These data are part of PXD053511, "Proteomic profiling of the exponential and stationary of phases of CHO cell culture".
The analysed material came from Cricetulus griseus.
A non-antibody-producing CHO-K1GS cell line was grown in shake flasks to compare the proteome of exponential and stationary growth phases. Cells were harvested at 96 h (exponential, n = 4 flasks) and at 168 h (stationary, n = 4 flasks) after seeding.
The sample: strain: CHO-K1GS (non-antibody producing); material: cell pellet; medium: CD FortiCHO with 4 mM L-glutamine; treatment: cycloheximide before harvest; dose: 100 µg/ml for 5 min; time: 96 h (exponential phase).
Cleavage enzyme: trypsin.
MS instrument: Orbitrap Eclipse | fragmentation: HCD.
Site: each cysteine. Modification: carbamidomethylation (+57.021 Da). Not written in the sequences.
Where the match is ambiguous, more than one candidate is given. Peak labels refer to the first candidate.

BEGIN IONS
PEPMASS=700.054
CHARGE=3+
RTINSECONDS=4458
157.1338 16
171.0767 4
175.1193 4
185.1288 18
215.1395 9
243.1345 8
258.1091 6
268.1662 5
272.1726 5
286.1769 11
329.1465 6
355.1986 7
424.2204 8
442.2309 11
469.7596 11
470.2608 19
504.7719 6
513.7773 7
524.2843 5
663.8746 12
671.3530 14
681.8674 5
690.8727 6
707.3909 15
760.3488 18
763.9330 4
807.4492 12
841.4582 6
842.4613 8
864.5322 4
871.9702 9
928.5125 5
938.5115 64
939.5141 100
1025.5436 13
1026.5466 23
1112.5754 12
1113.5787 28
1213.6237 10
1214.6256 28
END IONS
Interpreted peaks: 175.1193 y1 | 215.1395 a2 | 243.1345 b2 | 663.8746 y12^2 | 707.3909 y13^2 | 763.9330 y14^2 | 807.4492 y15^2 | 871.9702 y16^2 | 928.5125 y17^2
Best match: ELLESISPALLNHLQGHAR
Match confidence: 0.90
Modifications: none | Chemical formula: C92H152N28O28 | Calculated monoisotopic mass: 2097.1331 Da | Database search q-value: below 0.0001 | Observed mass: 2097.140 Da
Looks chimeric with: ALTSSPGIFSYVR, charge 2, m/z 699.38; its peaks: 185.1288 b2 | 286.1769 b3 | 524.2843 y4 | 671.3530 y5 | 841.4582 y7 | 938.5115 y8 | 1025.5436 y9 | 1112.5754 y10 | 1213.6237 y11